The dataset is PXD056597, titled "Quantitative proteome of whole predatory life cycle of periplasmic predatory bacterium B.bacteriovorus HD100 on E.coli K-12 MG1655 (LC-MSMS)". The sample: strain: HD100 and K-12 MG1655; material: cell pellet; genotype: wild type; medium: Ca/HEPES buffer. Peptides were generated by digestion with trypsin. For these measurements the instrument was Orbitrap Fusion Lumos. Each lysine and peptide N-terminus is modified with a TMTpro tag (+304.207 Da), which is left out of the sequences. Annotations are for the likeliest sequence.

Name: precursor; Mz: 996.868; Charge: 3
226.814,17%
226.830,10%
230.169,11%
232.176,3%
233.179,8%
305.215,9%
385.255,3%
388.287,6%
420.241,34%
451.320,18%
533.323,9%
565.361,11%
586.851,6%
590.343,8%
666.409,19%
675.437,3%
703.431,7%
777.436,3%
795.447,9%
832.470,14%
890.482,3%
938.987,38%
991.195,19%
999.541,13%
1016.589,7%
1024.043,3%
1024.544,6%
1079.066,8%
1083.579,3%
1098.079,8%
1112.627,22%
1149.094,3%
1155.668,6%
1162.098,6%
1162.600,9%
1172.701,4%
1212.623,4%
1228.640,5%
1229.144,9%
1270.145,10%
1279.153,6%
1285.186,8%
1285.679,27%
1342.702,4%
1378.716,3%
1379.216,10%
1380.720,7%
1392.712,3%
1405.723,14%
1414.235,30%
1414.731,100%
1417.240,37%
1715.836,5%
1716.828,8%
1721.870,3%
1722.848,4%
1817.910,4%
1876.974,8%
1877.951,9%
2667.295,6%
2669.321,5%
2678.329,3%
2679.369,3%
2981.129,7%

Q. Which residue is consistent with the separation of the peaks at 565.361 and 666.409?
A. The step is 101.048; threonine (T) has residue mass 101.048 and matches it.

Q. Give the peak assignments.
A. 305.215 is tag ion | 420.241 is b(1) | 451.320 is y(1) | 533.323 is b(2) | 565.361 is y(2) | 586.851 is b(8)++ | 590.343 is b(3) | 666.409 is y(3) | 675.437 is a(4) | 703.431 is b(4) | 777.436 is y(4)-H2O | 795.447 is y(4) | 832.470 is b(5) | 938.987 is b(15)++ | 991.195 is precursor-NH3+++ | 999.541 is y(6) | 1016.589 is b(7) | 1024.043 is b(17)++ | 1024.544 is b(17)++ isotope | 1079.066 is y(17)++ | 1112.627 is y(7) | 1155.668 is b(8)-NH3 | 1162.098 is b(19)++ | 1162.600 is b(19)++ isotope | 1172.701 is b(8) | 1212.623 is b(20)++ | 1228.640 is y(20)++ | 1229.144 is y(20)++ isotope | 1285.186 is y(21)++ | 1876.974 is b(15)

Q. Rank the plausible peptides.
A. DIGIEAIRPNGYTGDIGFETNK
Match confidence: high